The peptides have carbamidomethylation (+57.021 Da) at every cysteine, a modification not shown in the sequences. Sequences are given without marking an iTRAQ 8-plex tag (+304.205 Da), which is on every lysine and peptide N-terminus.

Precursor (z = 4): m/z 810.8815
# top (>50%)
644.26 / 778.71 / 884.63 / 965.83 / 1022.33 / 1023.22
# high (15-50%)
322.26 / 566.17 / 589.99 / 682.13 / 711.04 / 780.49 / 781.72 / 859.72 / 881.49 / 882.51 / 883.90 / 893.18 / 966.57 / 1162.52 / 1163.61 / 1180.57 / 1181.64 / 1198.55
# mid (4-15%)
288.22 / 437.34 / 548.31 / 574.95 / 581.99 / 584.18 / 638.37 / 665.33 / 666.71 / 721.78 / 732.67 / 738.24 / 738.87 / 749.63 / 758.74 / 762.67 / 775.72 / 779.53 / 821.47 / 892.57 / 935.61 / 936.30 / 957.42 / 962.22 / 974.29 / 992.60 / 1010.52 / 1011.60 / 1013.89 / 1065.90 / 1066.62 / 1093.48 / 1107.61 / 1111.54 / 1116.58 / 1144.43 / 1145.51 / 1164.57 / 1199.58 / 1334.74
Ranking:
1. STNPQDHPM[Oxidation]INPNYLSTETDVEDFR - 99%
Modifications: oxidation on M9
Chemical formula: C131[13C]7H210N37[15N]O50S
Theoretical neutral mass: 3239.4984 Da
Mass error: -0.5 ppm
Explained intensity: 41%
Cleavages seen: 12 of 24
Ions assigned:
y(2) 322.26
y(3) 437.34
y(4)-H2O 548.31
y(4) 566.17
y(5) 665.33
y(12)++ 738.24
b(11)++ 778.71
y(6) 780.49
y(7) 881.49
y(7) M+1 882.51
b(13)++ 883.90
b(14)++ 965.83
y(8) 1010.52
y(8) M+1 1011.60
b(15)++ 1022.33
b(16)++ 1065.90
b(7)-H2O 1066.62
y(9)-H2O 1093.48
y(9) 1111.54
b(18)++ or y(10)-H2O 1180.57
y(10) 1198.55
y(10) M+1 1199.58

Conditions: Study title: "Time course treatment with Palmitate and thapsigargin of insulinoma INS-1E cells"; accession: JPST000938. Taxonomy: Rattus rattus. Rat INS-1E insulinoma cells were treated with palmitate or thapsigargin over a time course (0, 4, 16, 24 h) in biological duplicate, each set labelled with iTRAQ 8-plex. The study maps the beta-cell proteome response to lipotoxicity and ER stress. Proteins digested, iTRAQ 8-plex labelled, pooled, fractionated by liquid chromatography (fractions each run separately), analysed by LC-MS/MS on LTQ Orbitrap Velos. Sample details: material: INS-1E insulinoma cells; strain: INS-1E. Protease used: trypsin. Instrument and fragmentation method: LTQ Orbitrap Velos, CID. The fragment scans are low resolution (about ±0.5 m/z).